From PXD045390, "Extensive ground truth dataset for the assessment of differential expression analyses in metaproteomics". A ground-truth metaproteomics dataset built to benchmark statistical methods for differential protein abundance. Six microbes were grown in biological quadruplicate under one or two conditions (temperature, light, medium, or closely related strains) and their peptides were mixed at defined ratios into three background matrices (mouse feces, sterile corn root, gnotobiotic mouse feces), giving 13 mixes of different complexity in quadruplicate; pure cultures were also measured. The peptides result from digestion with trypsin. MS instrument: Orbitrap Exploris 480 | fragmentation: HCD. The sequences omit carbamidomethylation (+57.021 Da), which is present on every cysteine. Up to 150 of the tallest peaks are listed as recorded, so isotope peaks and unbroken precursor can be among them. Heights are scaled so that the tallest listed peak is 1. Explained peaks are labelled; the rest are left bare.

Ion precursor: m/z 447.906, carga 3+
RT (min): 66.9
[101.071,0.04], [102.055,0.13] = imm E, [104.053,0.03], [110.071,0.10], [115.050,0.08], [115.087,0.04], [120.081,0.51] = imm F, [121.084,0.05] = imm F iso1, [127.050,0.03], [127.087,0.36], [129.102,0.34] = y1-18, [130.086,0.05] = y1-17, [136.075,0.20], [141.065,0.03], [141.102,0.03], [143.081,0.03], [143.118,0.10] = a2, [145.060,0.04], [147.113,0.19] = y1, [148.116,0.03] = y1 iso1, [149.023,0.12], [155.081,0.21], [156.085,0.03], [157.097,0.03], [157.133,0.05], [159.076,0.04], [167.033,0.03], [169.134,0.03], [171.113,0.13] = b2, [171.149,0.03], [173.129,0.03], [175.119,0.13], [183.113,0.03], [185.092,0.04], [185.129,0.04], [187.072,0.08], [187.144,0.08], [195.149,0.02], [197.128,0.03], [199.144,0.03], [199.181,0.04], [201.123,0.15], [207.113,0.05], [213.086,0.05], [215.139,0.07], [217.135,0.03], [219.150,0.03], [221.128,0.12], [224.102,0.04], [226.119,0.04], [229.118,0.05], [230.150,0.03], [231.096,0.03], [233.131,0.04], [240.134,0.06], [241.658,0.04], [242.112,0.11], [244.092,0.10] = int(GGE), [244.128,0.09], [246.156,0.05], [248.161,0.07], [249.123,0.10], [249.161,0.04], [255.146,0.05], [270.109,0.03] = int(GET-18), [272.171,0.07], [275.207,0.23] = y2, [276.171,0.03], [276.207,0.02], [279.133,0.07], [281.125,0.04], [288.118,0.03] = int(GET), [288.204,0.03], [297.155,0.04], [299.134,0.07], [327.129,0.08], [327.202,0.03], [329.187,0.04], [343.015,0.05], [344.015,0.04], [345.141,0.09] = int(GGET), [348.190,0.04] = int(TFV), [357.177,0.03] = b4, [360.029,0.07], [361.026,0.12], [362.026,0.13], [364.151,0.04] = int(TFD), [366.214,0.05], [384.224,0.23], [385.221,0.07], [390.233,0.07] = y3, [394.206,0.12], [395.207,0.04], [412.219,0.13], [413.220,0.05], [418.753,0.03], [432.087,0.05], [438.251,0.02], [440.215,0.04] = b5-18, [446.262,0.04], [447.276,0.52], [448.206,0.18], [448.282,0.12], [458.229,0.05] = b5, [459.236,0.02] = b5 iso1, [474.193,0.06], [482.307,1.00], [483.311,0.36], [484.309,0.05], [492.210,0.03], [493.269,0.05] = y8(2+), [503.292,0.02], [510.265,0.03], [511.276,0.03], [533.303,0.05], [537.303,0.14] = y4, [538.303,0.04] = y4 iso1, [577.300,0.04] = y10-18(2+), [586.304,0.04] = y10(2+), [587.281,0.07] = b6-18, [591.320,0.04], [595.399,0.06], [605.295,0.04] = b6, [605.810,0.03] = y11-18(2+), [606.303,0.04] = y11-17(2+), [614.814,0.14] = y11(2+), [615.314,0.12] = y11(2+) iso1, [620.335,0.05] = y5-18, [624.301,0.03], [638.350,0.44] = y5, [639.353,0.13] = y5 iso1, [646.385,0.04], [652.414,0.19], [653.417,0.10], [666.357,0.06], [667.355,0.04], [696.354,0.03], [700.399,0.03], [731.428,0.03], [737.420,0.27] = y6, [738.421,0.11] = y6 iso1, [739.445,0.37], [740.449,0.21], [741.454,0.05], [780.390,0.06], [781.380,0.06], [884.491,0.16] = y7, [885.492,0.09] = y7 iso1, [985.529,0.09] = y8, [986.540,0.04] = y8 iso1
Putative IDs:
#1 LGGETFVTFDKK, probability 0.99
Modified residues: none
Formula: C62H96N14O19
Monoisotopic mass: 1340.6976 Da
Matched intensity: 33%
Bond coverage: 10 of 11
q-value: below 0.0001
Neutral mass: 1340.696 Da
Further peaks fit a co-eluting peptide: GPSGLPLPR, charge 2, m/z 447.26; its peaks: b2 155.081, y1 175.119, b3 242.112, y2 272.171, b4 299.134, b5 412.219, y4 482.307, y6 652.414, y7 739.445